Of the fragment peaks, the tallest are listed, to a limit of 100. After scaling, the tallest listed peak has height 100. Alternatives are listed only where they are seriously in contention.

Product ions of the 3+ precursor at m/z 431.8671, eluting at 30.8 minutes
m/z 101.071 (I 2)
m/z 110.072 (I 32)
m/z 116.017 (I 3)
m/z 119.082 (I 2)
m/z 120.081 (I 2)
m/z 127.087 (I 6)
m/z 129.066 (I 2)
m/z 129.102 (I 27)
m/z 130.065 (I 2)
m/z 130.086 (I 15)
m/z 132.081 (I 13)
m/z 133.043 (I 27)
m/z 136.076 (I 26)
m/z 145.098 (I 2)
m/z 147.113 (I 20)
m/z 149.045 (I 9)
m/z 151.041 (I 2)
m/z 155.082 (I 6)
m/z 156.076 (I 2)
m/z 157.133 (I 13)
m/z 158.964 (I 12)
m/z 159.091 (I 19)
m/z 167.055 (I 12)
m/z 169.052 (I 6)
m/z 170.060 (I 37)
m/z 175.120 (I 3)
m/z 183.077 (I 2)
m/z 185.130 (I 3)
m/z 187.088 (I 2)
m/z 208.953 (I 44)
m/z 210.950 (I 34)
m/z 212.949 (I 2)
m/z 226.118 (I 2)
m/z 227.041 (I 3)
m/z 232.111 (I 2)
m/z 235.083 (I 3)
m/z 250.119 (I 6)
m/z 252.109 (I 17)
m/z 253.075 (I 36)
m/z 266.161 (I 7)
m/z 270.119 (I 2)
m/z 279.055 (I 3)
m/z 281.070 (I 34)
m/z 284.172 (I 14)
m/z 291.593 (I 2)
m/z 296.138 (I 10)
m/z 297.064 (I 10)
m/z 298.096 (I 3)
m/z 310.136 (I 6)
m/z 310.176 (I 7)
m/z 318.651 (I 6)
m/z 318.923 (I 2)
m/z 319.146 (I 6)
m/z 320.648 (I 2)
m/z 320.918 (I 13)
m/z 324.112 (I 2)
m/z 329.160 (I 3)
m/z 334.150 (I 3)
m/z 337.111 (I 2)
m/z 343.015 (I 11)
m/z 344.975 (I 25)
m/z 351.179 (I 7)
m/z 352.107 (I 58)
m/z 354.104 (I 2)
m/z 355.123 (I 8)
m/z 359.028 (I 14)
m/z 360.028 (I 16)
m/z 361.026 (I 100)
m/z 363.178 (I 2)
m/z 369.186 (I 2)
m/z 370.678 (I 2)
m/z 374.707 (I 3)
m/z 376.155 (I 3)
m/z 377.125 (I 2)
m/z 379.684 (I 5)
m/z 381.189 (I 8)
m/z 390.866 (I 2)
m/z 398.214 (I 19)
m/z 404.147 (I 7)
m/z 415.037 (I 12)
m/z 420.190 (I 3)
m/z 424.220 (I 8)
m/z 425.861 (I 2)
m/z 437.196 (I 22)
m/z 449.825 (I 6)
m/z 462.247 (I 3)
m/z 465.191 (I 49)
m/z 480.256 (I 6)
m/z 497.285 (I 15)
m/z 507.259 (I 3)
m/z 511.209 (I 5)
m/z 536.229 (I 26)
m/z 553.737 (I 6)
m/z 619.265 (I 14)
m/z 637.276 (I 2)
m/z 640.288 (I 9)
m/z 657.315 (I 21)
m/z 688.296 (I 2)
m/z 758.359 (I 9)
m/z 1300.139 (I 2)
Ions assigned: 147.113: y1 +K, 284.172: y2 +H, 398.214: y3 +N, 497.285: y4 +V, 657.315: y5 +C[Carbamidomethyl], 329.160: y5²⁺, 758.359: y6 +T, 379.684: y6²⁺, 507.259: y9²⁺ +ALA, 281.070: b2 +C[Pyro-carbamidomethyl]H, 352.107: b3 +A, 465.191: b4 +L, 536.229: b5 +A, 637.276: b6 +T, 319.146: b6²⁺, 129.102: y1-H2O, 130.086: y1-NH3, 266.161: y2-H2O, 381.189: y3-NH3, 480.256: y4-NH3, 640.288: y5-NH3, 320.648: y5-NH3²⁺, 370.678: y6-H2O²⁺, 619.265: b6-H2O, 310.136: b6-H2O²⁺, 116.017: a1, 253.075: a2, 324.112: a3, 437.196: a4, 425.861: parent-H2O³⁺, 351.179: int. VNH, 511.209: int. C[Carbamidomethyl]VNH, 110.072: imm H, 133.043: imm C(cam)
ID: C[Pyro-carbamidomethyl]HALATC[Carbamidomethyl]VNHK 75%
Precursor neutral mass: 1292.579 Da

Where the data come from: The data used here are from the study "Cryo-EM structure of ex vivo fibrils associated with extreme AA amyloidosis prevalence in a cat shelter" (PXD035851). Source species: Felis catus. Cleavage enzyme: trypsin. Spectra were acquired by HCD fragmentation; the instrument was Q Exactive.